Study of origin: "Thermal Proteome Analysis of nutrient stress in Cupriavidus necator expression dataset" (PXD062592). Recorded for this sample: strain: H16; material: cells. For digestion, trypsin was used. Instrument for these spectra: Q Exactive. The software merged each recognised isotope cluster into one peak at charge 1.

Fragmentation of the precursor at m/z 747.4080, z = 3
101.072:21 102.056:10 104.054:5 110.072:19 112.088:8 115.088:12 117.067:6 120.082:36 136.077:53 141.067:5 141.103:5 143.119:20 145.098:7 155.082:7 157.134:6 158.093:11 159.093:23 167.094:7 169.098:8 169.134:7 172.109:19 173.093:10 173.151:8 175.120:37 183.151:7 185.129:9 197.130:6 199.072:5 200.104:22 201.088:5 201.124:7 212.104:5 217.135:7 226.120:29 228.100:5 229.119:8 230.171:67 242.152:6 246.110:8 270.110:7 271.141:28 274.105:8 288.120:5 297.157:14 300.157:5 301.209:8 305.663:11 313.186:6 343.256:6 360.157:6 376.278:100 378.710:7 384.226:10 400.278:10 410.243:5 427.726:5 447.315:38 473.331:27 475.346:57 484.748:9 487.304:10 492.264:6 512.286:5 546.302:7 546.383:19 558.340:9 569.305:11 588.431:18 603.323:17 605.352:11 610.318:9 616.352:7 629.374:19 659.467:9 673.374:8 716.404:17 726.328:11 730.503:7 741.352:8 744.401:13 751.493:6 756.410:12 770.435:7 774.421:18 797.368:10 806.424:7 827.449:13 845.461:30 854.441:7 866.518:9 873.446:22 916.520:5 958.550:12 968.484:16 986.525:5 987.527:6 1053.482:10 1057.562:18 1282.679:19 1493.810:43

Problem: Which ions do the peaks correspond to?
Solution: 175.120 (y1 +R), 558.340 (y5), 629.374 (y6 +A), 744.401 (y7 +D), 873.446 (y8 +E), 986.525 (y9 +I), 1057.562 (y10 +A), 1282.679 (y12 +PQ), 301.209 (b1 +[TMT6plex]-A), 400.278 (b2 +V), 487.304 (b3 +S), 616.352 (b4 +E), 673.374 (b5 +G), 774.421 (b6 +T), 845.461 (b7 +A), 958.550 (b8 +L), 158.093 (y1-NH3), 756.410 (b6-H2O), 827.449 (b7-H2O), 101.072 (immonium Q), 102.056 (immonium E), 112.088 (immonium R-NH3), 230.171 (cleaved tag), 987.527 (y9+i)

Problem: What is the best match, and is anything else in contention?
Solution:
1) [TMT6plex]-AVSEGTALPQAIEDAAAQLR (almost certain)

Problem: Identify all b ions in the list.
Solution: b1, b2, b3, b4, b5, b6, b7 and b8.

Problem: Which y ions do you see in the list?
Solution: y1, y5, y6, y7, y8, y9, y10 and y12.

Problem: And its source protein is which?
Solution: 16S rRNA (Cytosine(967)-C(5))-methyltransferase RsmB (sun2, Q0K5G8), residues 21 to 40.

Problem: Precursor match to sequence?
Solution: Calc. m/z 747.4076, error +0.5 ppm.